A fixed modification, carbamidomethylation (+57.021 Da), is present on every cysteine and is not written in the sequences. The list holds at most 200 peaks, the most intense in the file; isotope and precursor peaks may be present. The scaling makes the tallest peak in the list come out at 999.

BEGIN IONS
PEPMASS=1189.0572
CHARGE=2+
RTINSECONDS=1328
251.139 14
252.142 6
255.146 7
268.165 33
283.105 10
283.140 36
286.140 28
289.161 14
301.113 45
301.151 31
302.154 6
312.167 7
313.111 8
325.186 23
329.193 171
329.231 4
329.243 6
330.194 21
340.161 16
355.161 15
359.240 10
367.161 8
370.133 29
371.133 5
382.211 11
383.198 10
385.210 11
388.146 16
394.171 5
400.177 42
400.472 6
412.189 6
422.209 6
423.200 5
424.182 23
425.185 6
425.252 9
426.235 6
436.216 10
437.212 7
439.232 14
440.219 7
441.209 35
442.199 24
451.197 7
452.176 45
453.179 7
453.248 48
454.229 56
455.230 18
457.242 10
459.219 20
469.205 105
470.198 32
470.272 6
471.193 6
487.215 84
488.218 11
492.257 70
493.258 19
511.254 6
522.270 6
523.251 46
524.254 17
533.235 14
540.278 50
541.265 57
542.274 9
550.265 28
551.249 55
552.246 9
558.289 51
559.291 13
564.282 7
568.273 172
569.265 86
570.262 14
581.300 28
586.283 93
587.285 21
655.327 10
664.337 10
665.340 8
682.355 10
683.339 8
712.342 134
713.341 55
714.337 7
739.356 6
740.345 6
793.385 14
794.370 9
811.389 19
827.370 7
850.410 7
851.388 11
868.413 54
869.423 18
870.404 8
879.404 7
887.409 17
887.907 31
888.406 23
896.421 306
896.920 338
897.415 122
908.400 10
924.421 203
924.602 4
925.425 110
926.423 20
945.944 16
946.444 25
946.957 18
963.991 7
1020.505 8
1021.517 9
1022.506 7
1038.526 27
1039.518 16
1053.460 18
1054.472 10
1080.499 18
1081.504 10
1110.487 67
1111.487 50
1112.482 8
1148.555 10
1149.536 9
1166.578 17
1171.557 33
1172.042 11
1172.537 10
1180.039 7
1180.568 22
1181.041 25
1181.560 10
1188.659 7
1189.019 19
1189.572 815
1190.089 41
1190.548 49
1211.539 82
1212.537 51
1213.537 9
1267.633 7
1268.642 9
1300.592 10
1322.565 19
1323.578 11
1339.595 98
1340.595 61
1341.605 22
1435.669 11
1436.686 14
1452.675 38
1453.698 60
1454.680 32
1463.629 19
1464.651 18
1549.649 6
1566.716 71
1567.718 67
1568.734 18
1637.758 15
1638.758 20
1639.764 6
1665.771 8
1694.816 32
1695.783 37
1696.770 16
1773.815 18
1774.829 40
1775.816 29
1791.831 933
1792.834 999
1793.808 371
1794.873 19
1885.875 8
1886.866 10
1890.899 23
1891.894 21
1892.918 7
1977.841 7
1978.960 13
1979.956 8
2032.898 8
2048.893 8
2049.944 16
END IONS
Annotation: y3 329.19, y4 492.26, y5 655.33, y6 712.34, y7 827.37, y8 924.42, y9 1053.46, y10 1110.49, y11 1211.54, y12 1339.60, y13 1452.68, y14 1566.72, y15 1637.76, y17 1791.83, y17++ 896.42, y18 1890.90, y18++ 945.94, b3 286.14, b4 400.18, b5 487.22, b6 586.28, b7 683.34, b9 811.39, b11 1038.53, b12 1166.58, b13 1267.63, b15 1453.70, b17 1665.77, b19 1885.88, y3-NH3 312.17, y12-NH3 1322.57, y17-H2O 1773.82, y17-H2O++ 887.41, y17-NH3++ 887.91, b5-H2O 469.21, b6-H2O 568.27, b6-NH3 569.27, b9-H2O 793.39, b9-NH3 794.37, b10-NH3 908.40, b11-H2O 1020.51, b15-H2O 1435.67, a5 459.22, a6 558.29, precursor-H2O++ 1180.04, internal-GEN-H2O 283.11, internal-NSV-H2O 283.14, internal-GEN 301.11, internal-NSV 301.15, internal-VPGA 325.19, internal-PGAN 340.16, internal-GENS 388.15, internal-PGANI 453.25, internal-NIQT 457.24, internal-NSV M+1 302.15, y3 M+1 330.19, b5 M+1 488.22, y4 M+1 493.26, a6 M+1 559.29, b6 M+1 587.29, y6 M+1 713.34, y17-NH3++ M+1 888.41, y17++ M+1 896.92, y17++ M+2 897.42, y8 M+1 925.43, y8 M+2 926.42, y18++ M+1 946.44, b11-H2O M+1 1021.52, y9 M+1 1054.47, y10 M+1 1111.49, y10 M+2 1112.48, y11 M+1 1212.54, y11 M+2 1213.54, b13 M+1 1268.64, y12-NH3 M+1 1323.58, y12 M+1 1340.60, y12 M+2 1341.61, y14 M+1 1567.72, y14 M+2 1568.73, y15 M+1 1638.76, y15 M+2 1639.76, y17 M+1 1792.83, b19 M+1 1886.87, y18 M+1 1891.89
Likeliest peptide: VGENSVPGANIQTGEPDGYYPGR
P(correct): 99%
Formula: C102H153N29O37; Calculated monoisotopic mass: 2376.0982 Da; Precursor error: +0.7 ppm; Intensity explained: 66%; Bonds covered: 18 of 22; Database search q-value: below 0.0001; Protein: Lipoprotein (MXAN_2660, Q1D8Z4); Location: 257-279; Taxon: Myxococcus xanthus; Observed mass: 2376.100 Da; Residues whose order the peaks leave open: V1-E3, P21-R23

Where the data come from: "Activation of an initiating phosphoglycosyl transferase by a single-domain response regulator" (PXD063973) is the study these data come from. Source species: Myxococcus xanthus DK 1622. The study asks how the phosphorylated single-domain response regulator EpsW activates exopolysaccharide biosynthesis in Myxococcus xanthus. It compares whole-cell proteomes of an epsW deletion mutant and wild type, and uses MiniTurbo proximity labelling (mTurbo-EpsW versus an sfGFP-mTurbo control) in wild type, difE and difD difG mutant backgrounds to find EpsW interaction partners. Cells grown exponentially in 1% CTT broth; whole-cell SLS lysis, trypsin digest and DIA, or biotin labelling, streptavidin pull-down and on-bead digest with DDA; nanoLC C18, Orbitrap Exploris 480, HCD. Recorded for this sample: strain: DK1622 background; material: cells. Enzyme: trypsin. Fragmentation: HCD; instrument: Orbitrap Exploris 480.